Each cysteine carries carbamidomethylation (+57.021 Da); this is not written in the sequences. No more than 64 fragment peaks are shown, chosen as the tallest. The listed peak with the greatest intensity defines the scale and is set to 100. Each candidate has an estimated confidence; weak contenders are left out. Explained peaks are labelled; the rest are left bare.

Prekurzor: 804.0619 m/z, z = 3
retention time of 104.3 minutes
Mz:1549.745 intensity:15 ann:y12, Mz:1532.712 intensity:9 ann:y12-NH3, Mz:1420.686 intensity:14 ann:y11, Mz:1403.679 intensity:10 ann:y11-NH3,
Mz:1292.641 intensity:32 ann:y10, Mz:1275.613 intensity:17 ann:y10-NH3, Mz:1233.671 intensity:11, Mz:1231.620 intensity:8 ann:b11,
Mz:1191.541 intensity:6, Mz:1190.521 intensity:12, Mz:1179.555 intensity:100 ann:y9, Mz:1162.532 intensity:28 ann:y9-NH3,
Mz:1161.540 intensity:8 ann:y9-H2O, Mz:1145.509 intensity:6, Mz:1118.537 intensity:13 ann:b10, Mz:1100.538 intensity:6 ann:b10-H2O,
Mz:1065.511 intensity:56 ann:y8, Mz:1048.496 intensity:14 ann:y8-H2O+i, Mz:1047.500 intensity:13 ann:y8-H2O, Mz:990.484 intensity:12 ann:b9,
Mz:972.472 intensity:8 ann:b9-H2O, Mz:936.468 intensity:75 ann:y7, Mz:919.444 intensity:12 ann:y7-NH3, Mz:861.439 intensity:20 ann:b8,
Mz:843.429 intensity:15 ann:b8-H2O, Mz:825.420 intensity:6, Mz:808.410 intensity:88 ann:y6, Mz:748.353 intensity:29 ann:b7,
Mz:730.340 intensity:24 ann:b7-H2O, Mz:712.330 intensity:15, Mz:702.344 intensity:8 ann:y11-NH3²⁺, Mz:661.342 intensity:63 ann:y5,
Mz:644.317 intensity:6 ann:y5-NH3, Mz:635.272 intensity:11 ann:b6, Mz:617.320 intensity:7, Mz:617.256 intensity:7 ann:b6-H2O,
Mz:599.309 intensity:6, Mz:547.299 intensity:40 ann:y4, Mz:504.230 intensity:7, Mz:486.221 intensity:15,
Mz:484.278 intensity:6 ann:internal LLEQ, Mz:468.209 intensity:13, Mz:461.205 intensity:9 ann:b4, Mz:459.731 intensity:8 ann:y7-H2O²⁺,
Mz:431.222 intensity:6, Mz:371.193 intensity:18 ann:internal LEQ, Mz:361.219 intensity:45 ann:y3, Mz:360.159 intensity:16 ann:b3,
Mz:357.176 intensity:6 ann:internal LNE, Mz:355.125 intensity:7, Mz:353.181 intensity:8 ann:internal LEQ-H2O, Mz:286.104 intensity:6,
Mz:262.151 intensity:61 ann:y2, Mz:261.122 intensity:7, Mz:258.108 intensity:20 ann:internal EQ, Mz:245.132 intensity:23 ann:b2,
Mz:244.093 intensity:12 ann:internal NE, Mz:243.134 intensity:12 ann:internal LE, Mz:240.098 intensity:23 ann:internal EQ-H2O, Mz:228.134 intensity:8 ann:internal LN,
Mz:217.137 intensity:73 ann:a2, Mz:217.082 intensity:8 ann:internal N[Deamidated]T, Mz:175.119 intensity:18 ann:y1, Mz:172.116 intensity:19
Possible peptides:
  MLN[Deamidated]TSSLLEQLNEQFNWVSR, 0.99
Monoisotopic mass: 2409.1635 Da

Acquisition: The biological material was derived from Homo sapiens. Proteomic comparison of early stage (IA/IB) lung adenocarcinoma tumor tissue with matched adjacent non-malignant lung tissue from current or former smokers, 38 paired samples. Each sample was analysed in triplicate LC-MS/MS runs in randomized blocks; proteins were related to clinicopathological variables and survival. Experimental condition: material: lung tissue; clinical group: lung adenocarcinoma tumor; method: nanoLC-MS/MS, Q Exactive Plus, data-dependent, label-free. The protease here was trypsin. Fragmentation used: HCD.